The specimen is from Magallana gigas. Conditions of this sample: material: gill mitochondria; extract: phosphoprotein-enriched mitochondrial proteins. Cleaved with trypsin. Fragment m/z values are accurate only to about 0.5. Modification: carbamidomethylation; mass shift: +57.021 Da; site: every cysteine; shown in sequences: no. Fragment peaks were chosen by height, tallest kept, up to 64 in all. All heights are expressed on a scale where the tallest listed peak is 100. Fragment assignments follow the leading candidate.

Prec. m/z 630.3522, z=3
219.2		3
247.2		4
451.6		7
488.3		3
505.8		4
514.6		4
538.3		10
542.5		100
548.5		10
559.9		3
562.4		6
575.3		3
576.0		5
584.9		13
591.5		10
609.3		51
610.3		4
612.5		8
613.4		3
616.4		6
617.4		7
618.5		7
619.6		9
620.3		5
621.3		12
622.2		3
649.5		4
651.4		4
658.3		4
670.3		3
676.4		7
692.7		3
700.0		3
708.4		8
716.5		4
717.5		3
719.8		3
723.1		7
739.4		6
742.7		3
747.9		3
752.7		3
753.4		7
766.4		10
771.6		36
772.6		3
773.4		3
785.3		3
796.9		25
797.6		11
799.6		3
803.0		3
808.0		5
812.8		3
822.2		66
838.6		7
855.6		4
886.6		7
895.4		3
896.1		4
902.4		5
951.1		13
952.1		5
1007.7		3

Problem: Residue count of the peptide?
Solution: 16 residues long.

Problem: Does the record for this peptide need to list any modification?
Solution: No, nothing to report.

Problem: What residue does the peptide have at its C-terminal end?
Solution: The residue is lysine (K).

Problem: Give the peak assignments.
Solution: 219.2 a2 | 247.2 b2 | 542.5 y14-H2O 3+ | 548.5 y14 3+ | 591.5 y15-H2O 3+ | 649.5 y11 2+ | 723.1 y12 2+ | 771.6 y13 2+ | 822.2 y14 2+

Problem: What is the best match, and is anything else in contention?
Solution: VFTPFQLDEEVVKPIK
Certainty: high, 99%

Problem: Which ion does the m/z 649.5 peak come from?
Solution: The peak at m/z 649.5 comes from y11 2+, that is, the last 11 residues (QLDEEVVKPIK), charge 2+.